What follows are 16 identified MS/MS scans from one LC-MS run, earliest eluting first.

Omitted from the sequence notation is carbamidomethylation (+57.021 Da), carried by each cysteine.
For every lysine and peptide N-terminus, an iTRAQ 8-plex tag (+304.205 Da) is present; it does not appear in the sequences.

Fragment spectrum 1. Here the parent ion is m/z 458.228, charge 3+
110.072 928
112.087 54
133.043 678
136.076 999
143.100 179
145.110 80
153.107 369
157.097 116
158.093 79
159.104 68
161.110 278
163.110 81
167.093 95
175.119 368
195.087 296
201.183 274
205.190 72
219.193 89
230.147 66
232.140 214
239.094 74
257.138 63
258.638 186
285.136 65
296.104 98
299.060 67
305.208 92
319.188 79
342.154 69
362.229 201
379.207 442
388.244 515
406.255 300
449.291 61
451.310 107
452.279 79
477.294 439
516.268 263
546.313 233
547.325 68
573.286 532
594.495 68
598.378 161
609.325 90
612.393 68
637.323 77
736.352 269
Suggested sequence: TACYGHFGR (firm)
Modifications: only the fixed ones
Elemental formula: C53[13C]7H89N18[15N]O16S
Theoretical neutral mass: 1371.6661 Da
Peaks accounted for:
175.119,y1+
232.140,y2+
379.207,y3+
516.268,y4+
258.638,y4++
573.286,y5+
736.352,y6+
406.255,b1+
477.294,b2+
637.323,b3+
158.093,y1-NH3+
609.325,a3+
167.093,int(GH-CO)
195.087,int(GH)
257.138,int(HF-CO)
285.136,int(HF)
342.154,int(GHF)
110.072,immonium H
112.087,immonium R-NH3
133.043,immonium C(cam)
136.076,immonium Y

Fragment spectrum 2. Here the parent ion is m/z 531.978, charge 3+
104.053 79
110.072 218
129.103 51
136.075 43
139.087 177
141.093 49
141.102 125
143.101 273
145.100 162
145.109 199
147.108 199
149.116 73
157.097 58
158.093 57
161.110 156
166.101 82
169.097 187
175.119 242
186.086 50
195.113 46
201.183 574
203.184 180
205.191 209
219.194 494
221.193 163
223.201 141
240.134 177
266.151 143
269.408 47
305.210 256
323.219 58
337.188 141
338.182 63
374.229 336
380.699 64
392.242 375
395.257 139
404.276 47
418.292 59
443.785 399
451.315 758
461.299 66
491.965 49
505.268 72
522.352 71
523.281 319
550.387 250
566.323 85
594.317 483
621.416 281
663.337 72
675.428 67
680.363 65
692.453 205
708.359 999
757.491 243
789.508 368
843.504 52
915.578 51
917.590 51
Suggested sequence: SMANPPAAVK (firm)
Modifications: only the fixed ones
Elemental formula: C56[13C]14H120N18[15N]2O19S
Theoretical neutral mass: 1592.9170 Da
Peaks accounted for:
451.315,y1+
550.387,y2+
621.416,y3+
692.453,y4+
789.508,y5+
395.257,y5++
443.785,y6++
392.242,b1+
523.281,b2+
594.317,b3+
708.359,b4+
675.428,y4-NH3+
505.268,b2-H2O+
566.323,a3+
680.363,a4+
141.102,int(PA-CO)
158.093,int(AN-CO)
169.097,int(PA)
186.086,int(AN)
195.113,int(PP)
240.134,int(PAA)
104.053,immonium M
305.210,whole tag

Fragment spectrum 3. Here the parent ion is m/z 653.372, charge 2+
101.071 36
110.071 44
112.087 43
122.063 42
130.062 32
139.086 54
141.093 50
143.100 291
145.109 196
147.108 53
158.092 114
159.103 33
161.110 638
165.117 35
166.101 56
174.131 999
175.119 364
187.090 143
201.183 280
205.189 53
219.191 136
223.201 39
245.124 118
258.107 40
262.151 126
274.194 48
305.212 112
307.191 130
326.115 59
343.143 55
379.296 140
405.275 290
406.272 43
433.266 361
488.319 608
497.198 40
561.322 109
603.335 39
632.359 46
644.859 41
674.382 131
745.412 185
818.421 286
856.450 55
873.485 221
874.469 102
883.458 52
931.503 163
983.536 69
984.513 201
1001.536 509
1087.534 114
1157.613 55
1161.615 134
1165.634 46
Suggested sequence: QQAADLISR (firm)
Modifications: only the fixed ones
Elemental formula: C48[13C]7H96N17[15N]O18
Theoretical neutral mass: 1304.7355 Da
Peaks accounted for:
175.119,y1+
262.151,y2+
488.319,y4+
603.335,y5+
674.382,y6+
745.412,y7+
873.485,y8+
433.266,b1+
561.322,b2+
632.359,b3+
818.421,b5+
931.503,b6+
158.092,y1-NH3+
245.124,y2-NH3+
856.450,y8-NH3+
405.275,a1+
644.859,p-NH3++
258.107,int(AAD)
101.071,immonium Q
112.087,immonium R-NH3
305.212,whole tag

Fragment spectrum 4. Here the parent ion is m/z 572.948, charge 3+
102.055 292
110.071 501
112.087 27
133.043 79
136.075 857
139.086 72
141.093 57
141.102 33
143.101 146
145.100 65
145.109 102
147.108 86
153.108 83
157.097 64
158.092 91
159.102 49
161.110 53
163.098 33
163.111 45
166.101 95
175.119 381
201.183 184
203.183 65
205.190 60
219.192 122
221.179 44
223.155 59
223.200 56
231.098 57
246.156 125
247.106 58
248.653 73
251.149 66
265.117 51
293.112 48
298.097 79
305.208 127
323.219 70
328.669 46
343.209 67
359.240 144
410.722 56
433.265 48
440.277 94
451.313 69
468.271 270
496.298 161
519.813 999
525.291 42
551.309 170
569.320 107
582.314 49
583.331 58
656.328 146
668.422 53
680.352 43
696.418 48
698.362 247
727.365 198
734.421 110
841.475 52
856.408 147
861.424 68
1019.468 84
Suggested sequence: YTEYEACHLAR (firm)
Modifications: only the fixed ones
Elemental formula: C68[13C]7H113N20[15N]O23S
Theoretical neutral mass: 1715.8244 Da
Peaks accounted for:
175.119,y1+
246.156,y2+
359.240,y3+
496.298,y4+
248.653,y4++
656.328,y5+
328.669,y5++
727.365,y6+
856.408,y7+
1019.468,y8+
468.271,b1+
569.320,b2+
698.362,b3+
861.424,b4+
158.092,y1-NH3+
551.309,b2-H2O+
680.352,b3-H2O+
440.277,a1+
223.155,int(HL-CO)
231.098,int(TE)
251.149,int(HL)
265.117,int(EY-CO)
293.112,int(EY)
298.097,int(CH)
102.055,immonium E
110.071,immonium H
112.087,immonium R-NH3
133.043,immonium C(cam)
136.075,immonium Y

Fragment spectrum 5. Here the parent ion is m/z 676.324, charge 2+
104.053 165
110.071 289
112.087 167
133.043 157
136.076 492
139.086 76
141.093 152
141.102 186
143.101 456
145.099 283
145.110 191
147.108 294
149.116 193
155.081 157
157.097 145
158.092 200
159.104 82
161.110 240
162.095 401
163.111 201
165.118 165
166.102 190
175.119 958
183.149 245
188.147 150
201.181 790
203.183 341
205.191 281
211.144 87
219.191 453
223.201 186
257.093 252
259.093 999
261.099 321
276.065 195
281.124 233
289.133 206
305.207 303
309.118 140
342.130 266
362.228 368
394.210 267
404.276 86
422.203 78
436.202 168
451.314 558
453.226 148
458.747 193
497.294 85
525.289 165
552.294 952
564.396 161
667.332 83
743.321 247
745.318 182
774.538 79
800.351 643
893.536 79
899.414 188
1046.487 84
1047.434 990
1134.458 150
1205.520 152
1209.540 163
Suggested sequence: GYCDVFMR (firm)
Modifications: only the fixed ones
Elemental formula: C52[13C]7H90N15[15N]O16S2
Theoretical neutral mass: 1350.6367 Da
Peaks accounted for:
175.119,y1+
453.226,y3+
552.294,y4+
667.332,y5+
362.228,b1+
525.289,b2+
800.351,b4+
899.414,b5+
1046.487,b6+
158.092,y1-NH3+
289.133,y2-NH3+
436.202,y3-NH3+
497.294,a2+
104.053,immonium M
112.087,immonium R-NH3
133.043,immonium C(cam)
136.076,immonium Y

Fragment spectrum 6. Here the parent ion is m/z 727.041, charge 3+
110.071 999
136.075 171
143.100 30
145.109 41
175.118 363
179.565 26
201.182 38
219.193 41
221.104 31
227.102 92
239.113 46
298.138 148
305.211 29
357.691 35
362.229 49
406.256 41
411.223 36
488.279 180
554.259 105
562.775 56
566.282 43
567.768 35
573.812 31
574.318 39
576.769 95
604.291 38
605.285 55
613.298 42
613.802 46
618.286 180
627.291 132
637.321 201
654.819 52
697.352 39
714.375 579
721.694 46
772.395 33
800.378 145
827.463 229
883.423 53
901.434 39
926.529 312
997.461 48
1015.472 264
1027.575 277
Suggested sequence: TCAYTNHTVLPEALER (firm)
Modifications: only the fixed ones
Elemental formula: C87[13C]7H151N26[15N]O30S
Theoretical neutral mass: 2178.1046 Da
Peaks accounted for:
175.118,y1+
488.279,y4+
714.375,y6+
357.691,y6++
827.463,y7+
926.529,y8+
1027.575,y9+
406.256,b1+
566.282,b2+
637.321,b3+
800.378,b4+
901.434,b5+
1015.472,b6+
576.769,b7++
627.291,b8++
697.352,y6-NH3+
573.812,y10-H2O++
883.423,b5-H2O+
997.461,b6-H2O+
567.768,b7-H2O++
618.286,b8-H2O++
772.395,a4+
221.104,int(HT-H2O)
227.102,int(PE)
239.113,int(HT)
298.138,int(PEA)
411.223,int(LPEA)
110.071,immonium H
136.075,immonium Y
305.211,whole tag
574.318,y10-H2O++ iso1

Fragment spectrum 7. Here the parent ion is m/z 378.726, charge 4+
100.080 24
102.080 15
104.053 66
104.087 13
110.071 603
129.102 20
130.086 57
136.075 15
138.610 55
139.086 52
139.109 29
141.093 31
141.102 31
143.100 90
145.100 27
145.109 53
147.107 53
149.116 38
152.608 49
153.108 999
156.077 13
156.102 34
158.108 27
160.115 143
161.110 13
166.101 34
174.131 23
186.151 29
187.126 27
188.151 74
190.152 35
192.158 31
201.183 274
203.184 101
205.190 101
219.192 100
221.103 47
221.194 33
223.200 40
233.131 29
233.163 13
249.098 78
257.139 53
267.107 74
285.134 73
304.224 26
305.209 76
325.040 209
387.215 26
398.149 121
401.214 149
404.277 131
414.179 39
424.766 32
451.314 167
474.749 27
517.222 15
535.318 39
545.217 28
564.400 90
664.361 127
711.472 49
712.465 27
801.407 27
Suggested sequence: VMEHFIK (firm)
Modifications: only the fixed ones
Elemental formula: C56[13C]14H114N16[15N]2O16S
Theoretical neutral mass: 1510.8791 Da
Peaks accounted for:
451.314,y1+
564.400,y2+
711.472,y3+
424.766,y4++
404.277,b1+
535.318,b2+
664.361,b3+
801.407,b4+
401.214,b4++
474.749,b5++
398.149,int(MEH)
545.217,int(MEHF)
104.053,immonium M
110.071,immonium H
305.209,whole tag

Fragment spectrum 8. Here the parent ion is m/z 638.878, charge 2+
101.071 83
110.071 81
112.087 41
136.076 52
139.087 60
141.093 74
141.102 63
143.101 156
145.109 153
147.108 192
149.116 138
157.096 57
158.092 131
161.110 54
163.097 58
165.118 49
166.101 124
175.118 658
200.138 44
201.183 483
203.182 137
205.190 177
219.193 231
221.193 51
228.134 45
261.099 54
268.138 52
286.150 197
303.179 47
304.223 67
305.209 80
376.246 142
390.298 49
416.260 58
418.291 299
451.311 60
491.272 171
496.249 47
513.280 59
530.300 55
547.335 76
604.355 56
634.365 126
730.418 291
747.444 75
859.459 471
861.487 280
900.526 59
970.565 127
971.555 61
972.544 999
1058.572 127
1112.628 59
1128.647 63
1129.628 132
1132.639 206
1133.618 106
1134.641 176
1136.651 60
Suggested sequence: LESLNIQR (firm)
Modifications: only the fixed ones
Elemental formula: C48[13C]7H97N16[15N]O17
Theoretical neutral mass: 1275.7454 Da
Peaks accounted for:
175.118,y1+
303.179,y2+
416.260,y3+
530.300,y4+
730.418,y6+
859.459,y7+
418.291,b1+
547.335,b2+
634.365,b3+
747.444,b4+
861.487,b5+
158.092,y1-NH3+
286.150,y2-NH3+
513.280,y4-NH3+
390.298,a1+
101.071,immonium Q
112.087,immonium R-NH3
305.209,whole tag

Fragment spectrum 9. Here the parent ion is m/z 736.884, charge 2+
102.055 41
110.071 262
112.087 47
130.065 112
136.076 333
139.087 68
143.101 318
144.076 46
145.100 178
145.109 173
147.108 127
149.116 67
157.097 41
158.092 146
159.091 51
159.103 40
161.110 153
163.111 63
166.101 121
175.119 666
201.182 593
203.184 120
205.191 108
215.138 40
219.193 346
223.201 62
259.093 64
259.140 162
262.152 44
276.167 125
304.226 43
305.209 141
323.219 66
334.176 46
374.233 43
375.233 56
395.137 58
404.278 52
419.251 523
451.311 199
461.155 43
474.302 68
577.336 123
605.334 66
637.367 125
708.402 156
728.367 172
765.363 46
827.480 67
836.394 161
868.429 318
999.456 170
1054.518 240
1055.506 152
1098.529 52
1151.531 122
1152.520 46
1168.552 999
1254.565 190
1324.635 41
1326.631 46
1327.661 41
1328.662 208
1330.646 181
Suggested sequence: NWCAYVVTR (firm)
Modifications: only the fixed ones
Elemental formula: C59[13C]7H101N18[15N]O17S
Theoretical neutral mass: 1471.7549 Da
Peaks accounted for:
175.119,y1+
276.167,y2+
375.233,y3+
474.302,y4+
637.367,y5+
708.402,y6+
868.429,y7+
1054.518,y8+
419.251,b1+
605.334,b2+
765.363,b3+
836.394,b4+
999.456,b5+
1098.529,b6+
158.092,y1-NH3+
259.140,y2-NH3+
577.336,a2+
728.367,p-NH3++
334.176,int(AYV)
395.137,int(CAY)
112.087,immonium R-NH3
136.076,immonium Y
159.091,immonium W
305.209,whole tag

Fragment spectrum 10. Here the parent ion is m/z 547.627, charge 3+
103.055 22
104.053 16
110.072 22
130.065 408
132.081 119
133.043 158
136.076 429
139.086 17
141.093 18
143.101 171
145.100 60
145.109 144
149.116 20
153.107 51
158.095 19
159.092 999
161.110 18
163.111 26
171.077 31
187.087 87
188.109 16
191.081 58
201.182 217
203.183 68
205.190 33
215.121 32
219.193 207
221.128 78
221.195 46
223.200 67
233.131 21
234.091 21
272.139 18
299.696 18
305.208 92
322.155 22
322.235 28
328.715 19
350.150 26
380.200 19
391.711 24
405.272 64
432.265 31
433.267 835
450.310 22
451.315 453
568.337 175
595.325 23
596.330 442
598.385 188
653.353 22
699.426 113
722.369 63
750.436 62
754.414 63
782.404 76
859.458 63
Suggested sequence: QYWCTFK (firm)
Modifications: only the fixed ones
Elemental formula: C63[13C]14H113N17[15N]2O18S
Theoretical neutral mass: 1639.8642 Da
Peaks accounted for:
451.315,y1+
598.385,y2+
299.696,y2++
699.426,y3+
859.458,y4+
433.267,b1+
596.330,b2+
782.404,b3+
405.272,a1+
568.337,a2+
754.414,a3+
322.155,int(YW-CO)
350.150,int(YW)
133.043,immonium C(cam)
136.076,immonium Y
159.092,immonium W
305.208,whole tag

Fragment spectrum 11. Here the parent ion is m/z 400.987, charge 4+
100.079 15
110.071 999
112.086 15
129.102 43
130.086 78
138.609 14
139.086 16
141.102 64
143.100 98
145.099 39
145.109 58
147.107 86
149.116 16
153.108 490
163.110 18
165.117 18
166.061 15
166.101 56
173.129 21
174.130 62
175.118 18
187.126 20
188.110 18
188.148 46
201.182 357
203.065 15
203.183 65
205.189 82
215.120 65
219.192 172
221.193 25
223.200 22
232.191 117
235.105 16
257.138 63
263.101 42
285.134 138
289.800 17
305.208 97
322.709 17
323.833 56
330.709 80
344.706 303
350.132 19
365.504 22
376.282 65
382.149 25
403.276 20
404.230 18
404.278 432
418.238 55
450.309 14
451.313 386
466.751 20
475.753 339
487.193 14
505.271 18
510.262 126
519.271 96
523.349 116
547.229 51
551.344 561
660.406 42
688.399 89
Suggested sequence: VFHFDSIK (firm)
Modifications: only the fixed ones
Elemental formula: C62[13C]14H117N17[15N]2O18
Theoretical neutral mass: 1599.9234 Da
Peaks accounted for:
451.313,y1+
404.278,b1+
551.344,b2+
688.399,b3+
344.706,b3++
418.238,b4++
475.753,b5++
519.271,b6++
466.751,b5-H2O++
510.262,b6-H2O++
376.282,a1+
523.349,a2+
660.406,a3+
203.065,int(DS)
235.105,int(FD-CO)
257.138,int(FH-CO)
263.101,int(FD)
285.134,int(FH)
350.132,int(FDS)
487.193,int(HFDS)
547.229,int(FHFD)
110.071,immonium H
305.208,whole tag

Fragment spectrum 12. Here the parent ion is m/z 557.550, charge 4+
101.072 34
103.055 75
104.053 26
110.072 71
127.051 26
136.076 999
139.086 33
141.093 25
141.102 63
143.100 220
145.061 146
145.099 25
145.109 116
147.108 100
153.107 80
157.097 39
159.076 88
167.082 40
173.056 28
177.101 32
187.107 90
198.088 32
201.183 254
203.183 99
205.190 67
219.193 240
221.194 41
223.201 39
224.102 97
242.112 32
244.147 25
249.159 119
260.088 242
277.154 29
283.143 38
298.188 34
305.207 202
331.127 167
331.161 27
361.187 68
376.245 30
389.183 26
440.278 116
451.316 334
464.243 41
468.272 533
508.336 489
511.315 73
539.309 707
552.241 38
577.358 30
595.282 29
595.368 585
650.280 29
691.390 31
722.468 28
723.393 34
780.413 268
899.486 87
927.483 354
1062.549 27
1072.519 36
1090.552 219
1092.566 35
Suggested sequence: YAPSGFYIASGDVSGK (firm)
Modifications: only the fixed ones
Elemental formula: C88[13C]14H155N23[15N]2O30
Theoretical neutral mass: 2226.1782 Da
Peaks accounted for:
451.316,y1+
508.336,y2+
595.368,y3+
298.188,y3++
468.272,b1+
539.309,b2+
723.393,b4+
780.413,b5+
927.483,b6+
1090.552,b7+
577.358,y3-H2O+
440.278,a1+
511.315,a2+
899.486,a6+
1062.549,a7+
127.051,int(SG-H2O)
145.061,int(SG)
159.076,int(AS)
173.056,int(GD)
187.107,int(VS)
224.102,int(PSG-H2O)
242.112,int(PSG)
249.159,int(YI-CO)
260.088,int(SGD)
277.154,int(YI)
552.241,int(PSGFY)
136.076,immonium Y

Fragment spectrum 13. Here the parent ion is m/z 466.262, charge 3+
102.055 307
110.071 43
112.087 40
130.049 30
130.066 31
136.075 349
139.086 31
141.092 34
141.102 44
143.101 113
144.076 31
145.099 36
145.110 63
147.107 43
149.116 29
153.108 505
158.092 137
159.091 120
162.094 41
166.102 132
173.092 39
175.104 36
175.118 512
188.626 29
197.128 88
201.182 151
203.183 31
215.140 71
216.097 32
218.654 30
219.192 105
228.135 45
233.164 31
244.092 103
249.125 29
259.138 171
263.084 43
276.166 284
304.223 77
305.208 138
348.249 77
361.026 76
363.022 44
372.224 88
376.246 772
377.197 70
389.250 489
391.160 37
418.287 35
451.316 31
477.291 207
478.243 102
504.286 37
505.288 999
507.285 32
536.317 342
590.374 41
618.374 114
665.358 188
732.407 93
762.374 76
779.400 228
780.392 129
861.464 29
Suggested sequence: AELNEFLTR (firm)
Modifications: only the fixed ones
Elemental formula: C55[13C]7H101N16[15N]O19
Theoretical neutral mass: 1395.7665 Da
Peaks accounted for:
175.118,y1+
276.166,y2+
389.250,y3+
536.317,y4+
665.358,y5+
779.400,y6+
376.246,b1+
505.288,b2+
618.374,b3+
732.407,b4+
861.464,b5+
158.092,y1-NH3+
259.138,y2-NH3+
372.224,y3-NH3+
762.374,y6-NH3+
348.249,a1+
477.291,a2+
590.374,a3+
197.128,int(LT-H2O)
215.140,int(LT)
216.097,int(NE-CO)
228.135,int(LN)
244.092,int(NE)
391.160,int(NEF)
102.055,immonium E
112.087,immonium R-NH3

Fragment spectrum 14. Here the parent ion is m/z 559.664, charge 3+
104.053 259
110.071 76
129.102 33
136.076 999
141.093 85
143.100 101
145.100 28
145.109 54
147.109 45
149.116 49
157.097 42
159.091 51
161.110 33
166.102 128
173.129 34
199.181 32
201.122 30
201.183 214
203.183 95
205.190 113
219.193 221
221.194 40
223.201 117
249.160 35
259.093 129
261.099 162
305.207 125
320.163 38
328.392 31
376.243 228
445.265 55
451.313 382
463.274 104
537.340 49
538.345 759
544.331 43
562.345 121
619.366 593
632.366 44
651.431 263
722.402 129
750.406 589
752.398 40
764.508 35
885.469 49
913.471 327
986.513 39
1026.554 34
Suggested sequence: ASVGMYLISK (firm)
Modifications: only the fixed ones
Elemental formula: C62[13C]14H129N17[15N]2O20S
Theoretical neutral mass: 1675.9792 Da
Peaks accounted for:
451.313,y1+
538.345,y2+
651.431,y3+
764.508,y4+
376.243,b1+
463.274,b2+
562.345,b3+
619.366,b4+
750.406,b5+
913.471,b6+
1026.554,b7+
445.265,b2-H2O+
544.331,b3-H2O+
885.469,a6+
129.102,int(VG-CO)
157.097,int(VG)
201.122,int(IS)
104.053,immonium M
136.076,immonium Y
305.207,whole tag

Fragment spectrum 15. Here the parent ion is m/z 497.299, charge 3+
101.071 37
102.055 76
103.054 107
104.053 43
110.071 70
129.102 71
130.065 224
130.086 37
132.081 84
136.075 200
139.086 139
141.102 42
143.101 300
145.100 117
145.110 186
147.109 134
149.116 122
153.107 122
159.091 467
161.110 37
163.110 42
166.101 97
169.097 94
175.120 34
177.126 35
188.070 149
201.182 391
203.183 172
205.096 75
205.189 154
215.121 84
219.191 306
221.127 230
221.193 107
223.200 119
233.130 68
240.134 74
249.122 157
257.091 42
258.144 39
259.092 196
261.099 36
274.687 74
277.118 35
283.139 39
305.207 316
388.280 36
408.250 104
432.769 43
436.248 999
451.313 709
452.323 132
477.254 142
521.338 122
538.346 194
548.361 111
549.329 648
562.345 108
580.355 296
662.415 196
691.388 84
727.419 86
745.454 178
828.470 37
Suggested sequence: MILTFEK (firm)
Modifications: only the fixed ones
Elemental formula: C55[13C]14H116N14[15N]2O17S
Theoretical neutral mass: 1488.8835 Da
Peaks accounted for:
451.313,y1+
580.355,y2+
727.419,y3+
828.470,y4+
436.248,b1+
549.329,b2+
662.415,b3+
562.345,y2-H2O+
745.454,b4-H2O+
408.250,a1+
521.338,a2+
102.055,immonium E
104.053,immonium M
305.207,whole tag

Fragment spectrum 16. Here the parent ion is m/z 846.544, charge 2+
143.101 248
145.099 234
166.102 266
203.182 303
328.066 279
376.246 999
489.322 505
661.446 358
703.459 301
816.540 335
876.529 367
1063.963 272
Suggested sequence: ALTLIAGSPLK (good)
Modifications: only the fixed ones
Elemental formula: C64[13C]14H138N18[15N]2O20
Theoretical neutral mass: 1691.0807 Da
Peaks accounted for:
661.446,y3+
876.529,y6+
376.246,b1+
489.322,b2+
703.459,b4+
816.540,b5+

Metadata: Proteins were digested with trypsin. MS used: Q Exactive.